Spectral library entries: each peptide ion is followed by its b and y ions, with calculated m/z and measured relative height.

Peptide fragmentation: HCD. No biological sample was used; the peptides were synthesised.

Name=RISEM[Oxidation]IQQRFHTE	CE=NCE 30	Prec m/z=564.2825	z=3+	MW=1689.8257
721.870|100 [b_11++] 249.108|80 [y_2] 746.387|49 [b_6] 653.340|36 [b_10++] 148.060|31 [y_1]
633.302|31 [b_5] 486.267|20 [b_4] 579.806|19 [b_9++] 817.395|15 [y_6] 317.155|14 [b_5++]
386.167|9 [y_3] 945.454|9 [y_7] 689.337|8 [y_5] 529.773|4 [y_8++] 357.224|2 [b_3]
270.192|2 [b_2]

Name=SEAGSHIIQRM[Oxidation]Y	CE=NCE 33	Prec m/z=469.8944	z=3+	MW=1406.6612
217.082|100 [b_2] 726.360|95 [y_5] 596.301|80 [y_10++] 839.444|55 [y_6] 613.276|47 [y_4]
488.755|35 [y_7++] 560.782|28 [y_9++] 182.081|18 [y_1] 532.271|16 [y_8++] 485.218|15 [y_3]
660.822|5 [y_11++] 569.231|5 [b_6] 976.503|4 [y_7] 329.117|4 [y_2] 288.119|3 [b_3]
285.119|2 [b_6++]

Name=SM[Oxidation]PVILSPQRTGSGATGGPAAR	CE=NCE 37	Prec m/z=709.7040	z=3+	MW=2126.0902
947.019|100 [y_20++] 848.958|63 [y_18++] 792.416|57 [y_17++] 735.874|42 [y_16++] 692.358|28 [y_15++]
235.075|19 [b_2] 898.492|17 [y_19++] 175.119|14 [y_1] 1002.496|7 [y_12] 901.449|6 [y_11]
528.289|5 [y_6] 431.196|5 [b_4] 629.337|4 [y_7] 757.395|3 [y_9] 844.427|2 [y_10]
471.267|2 [y_5] 414.246|2 [y_4] 579.802|2 [y_13++] 246.156|1 [y_2] 332.127|1 [b_3]
643.832|1 [y_14++] 700.374|1 [y_8] 544.280|1 [b_5] 1283.678|1 [b_12] 841.449|1 [b_8]

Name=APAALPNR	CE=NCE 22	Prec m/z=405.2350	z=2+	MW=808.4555
369.716|100 [y_7++] 641.373|41 [y_6] 386.215|30 [y_3] 570.336|21 [y_5] 169.097|20 [b_2]
499.299|14 [y_4] 240.134|12 [b_3] 311.171|8 [b_4] 424.255|8 [b_5] 738.426|3 [y_7]
321.190|1 [y_6++] 250.153|1 [y_4++] 175.119|1 [y_1] 521.308|1 [b_6] 289.162|1 [y_2]
285.672|1 [y_5++]